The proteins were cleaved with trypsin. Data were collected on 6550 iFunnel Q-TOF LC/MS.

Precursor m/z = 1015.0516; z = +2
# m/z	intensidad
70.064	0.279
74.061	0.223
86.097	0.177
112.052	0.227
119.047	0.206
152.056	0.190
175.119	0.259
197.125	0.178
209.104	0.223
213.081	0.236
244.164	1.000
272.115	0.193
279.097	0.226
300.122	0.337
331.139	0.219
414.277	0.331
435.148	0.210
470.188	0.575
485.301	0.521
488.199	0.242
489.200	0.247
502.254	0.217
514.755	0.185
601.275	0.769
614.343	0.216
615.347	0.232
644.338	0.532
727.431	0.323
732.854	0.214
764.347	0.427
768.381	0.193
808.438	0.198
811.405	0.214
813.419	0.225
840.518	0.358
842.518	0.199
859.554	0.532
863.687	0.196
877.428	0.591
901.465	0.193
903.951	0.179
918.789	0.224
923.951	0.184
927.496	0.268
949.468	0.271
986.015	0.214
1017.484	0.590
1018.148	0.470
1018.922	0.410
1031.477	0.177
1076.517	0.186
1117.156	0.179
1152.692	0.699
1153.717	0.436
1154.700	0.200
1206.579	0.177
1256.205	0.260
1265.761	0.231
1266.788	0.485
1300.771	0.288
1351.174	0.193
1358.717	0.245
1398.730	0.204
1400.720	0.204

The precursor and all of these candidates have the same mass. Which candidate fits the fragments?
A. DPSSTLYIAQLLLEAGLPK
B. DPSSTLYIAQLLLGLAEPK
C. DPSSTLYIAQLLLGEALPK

Option A: DPSSTLYIAQLLLEAGLPK. Matching b and y ions: 14 for A, 12 for B and 12 for C.

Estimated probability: 99%
Identified fragments:
70.064: imm P
86.097: imm L/I
244.164: y2
300.122: b3
414.277: y4
470.188: b5-H2O
485.301: y5
488.199: b5
601.275: b6
614.343: y6
727.431: y7
764.347: b7
840.518: y8
877.428: b8
1076.517: b10
1152.692: y11
1265.761: y12
1398.730: b13-NH3